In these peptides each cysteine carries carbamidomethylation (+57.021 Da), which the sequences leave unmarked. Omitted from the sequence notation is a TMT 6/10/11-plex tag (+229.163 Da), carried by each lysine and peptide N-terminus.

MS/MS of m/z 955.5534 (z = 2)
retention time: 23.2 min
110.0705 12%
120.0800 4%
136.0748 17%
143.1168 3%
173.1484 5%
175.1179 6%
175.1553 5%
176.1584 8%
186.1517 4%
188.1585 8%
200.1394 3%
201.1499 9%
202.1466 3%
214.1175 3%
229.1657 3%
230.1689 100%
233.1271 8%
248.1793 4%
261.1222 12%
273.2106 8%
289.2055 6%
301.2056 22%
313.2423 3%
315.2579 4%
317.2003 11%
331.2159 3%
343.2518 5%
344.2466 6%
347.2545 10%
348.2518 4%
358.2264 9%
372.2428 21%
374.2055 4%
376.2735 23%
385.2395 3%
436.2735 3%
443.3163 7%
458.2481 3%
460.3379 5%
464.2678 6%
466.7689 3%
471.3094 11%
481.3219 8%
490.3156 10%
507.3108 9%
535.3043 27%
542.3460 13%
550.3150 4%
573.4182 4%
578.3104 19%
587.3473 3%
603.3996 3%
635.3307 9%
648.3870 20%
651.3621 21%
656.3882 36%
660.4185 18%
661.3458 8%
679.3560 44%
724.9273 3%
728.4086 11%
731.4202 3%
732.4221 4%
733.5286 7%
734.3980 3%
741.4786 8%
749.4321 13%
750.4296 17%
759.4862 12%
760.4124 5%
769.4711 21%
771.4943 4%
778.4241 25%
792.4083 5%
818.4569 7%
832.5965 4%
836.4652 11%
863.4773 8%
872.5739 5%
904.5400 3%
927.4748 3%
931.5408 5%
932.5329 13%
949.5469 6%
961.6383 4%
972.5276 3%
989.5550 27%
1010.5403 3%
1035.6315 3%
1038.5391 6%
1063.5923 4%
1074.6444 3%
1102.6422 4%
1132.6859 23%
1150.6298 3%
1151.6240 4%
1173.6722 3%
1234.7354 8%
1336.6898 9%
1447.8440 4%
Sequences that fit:
  SFNTVPYIVGINK: almost certain
Modifications: only the fixed ones
Chemical formula: C84[13C]8H146N18[15N]2O23
Mass error: -8.2 ppm
Cleavages seen: 12 of 12
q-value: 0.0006
Neutral mass: 1909.092 Da
Interpreted peaks: y1 (376.27); y2 (490.32); y3 (603.40); y4 (660.42); y5 (759.49); y6 (872.57); y7 (1035.63); y8 (1132.69); b1 (317.20); b2 (464.27); b3 (578.31); b4 (679.36); b5 (778.42); b7 (1038.54); b8 (1151.62); b4-H2O (661.35); b5-H2O (760.41); a1 (289.21); a2 (436.27); a3 (550.32); a4 (651.36); a5 (750.43); a7 (1010.54); internal PYI (374.21); immonium F (120.08); immonium Y (136.07); tag ion (230.17)

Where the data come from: The digestion used trypsin. The technique used to fragment the peptides was HCD.